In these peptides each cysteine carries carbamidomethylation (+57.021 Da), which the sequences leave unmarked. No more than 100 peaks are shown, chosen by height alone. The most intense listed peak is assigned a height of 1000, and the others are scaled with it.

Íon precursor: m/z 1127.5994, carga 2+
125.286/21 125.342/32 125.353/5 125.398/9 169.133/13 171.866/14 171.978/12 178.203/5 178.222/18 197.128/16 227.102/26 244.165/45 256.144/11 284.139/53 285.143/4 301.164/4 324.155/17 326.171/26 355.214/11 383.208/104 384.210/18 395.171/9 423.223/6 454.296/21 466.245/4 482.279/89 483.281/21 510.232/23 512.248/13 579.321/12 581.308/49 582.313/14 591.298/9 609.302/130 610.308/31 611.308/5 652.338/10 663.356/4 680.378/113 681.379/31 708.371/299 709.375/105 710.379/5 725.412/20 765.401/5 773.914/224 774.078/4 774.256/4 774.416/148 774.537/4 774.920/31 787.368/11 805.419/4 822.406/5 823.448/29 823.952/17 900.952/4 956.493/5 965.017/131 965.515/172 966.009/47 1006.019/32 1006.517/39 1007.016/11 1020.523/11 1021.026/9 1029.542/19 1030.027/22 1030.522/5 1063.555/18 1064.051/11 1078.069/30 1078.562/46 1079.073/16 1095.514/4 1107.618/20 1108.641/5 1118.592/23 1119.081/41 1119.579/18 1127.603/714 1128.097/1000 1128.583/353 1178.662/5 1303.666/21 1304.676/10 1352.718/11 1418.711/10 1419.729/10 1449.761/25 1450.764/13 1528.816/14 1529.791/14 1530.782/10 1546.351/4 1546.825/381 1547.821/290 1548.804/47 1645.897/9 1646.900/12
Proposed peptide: VPEPWVPPSSAPREPSSPLPK 0.99
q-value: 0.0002 | Precursor neutral mass: 2253.184 Da | Order not shown by the fragments: P12-E14, P15-S17, P18-L19, P20-K21
Fragment annotation: a2 169.133, b2 197.128, internal PE 227.102, y2 244.165, internal PW-CO 256.144, internal PW 284.139, internal PW M+1 285.143, internal PEP 324.155, b3 326.171, internal PWV 383.208, internal PWV M+1 384.210, b4 423.223, y4 454.296, internal PEPW 510.232, internal EPWV 512.248, internal PSSPLP 579.321, y11-NH3++ 581.308, b5-H2O 591.298, b5 609.302, b5 M+1 610.308, b5 M+2 611.308, a6 680.378, a6 M+1 681.379, b6 708.371, b6 M+1 709.375, b6 M+2 710.379, y7 725.412, b14++ 765.401, y15++ 773.914, y15++ M+1 774.416, y15++ M+2 774.920, b7 805.419, y16++ 823.448, y16++ M+1 823.952, b17++ 900.952, y18-NH3++ 956.493, y18++ 965.017, y18++ M+1 965.515, y18++ M+2 966.009, b19++ 1006.019, b19++ M+1 1006.517, b19++ M+2 1007.016, y19-H2O++ 1020.523, y19-H2O++ M+1 1021.026, y19++ 1029.542, y19++ M+1 1030.027, y19++ M+2 1030.522, y20++ 1078.069, y20++ M+1 1078.562, y20++ M+2 1079.073, y10 1107.618, prec-H2O++ 1118.592, prec-NH3++ 1119.081, prec-NH3++ M+1 1119.579, prec++ 1127.603, prec++ M+1 1128.097, prec++ M+2 1128.583, y11 1178.662, y13 1352.718, y14 1449.761, y14 M+1 1450.764, y15-H2O 1528.816, b14 1529.791, b14 M+1 1530.782, y15 1546.825, y15 M+1 1547.821, y15 M+2 1548.804, y16 1645.897, y16 M+1 1646.900

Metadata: Sample details: run type: standard; material: synthetic tryptic peptide pool. Tandem mass spectra were obtained on Orbitrap Fusion ETD by means of HCD fragmentation. The sample consists of synthetic peptides.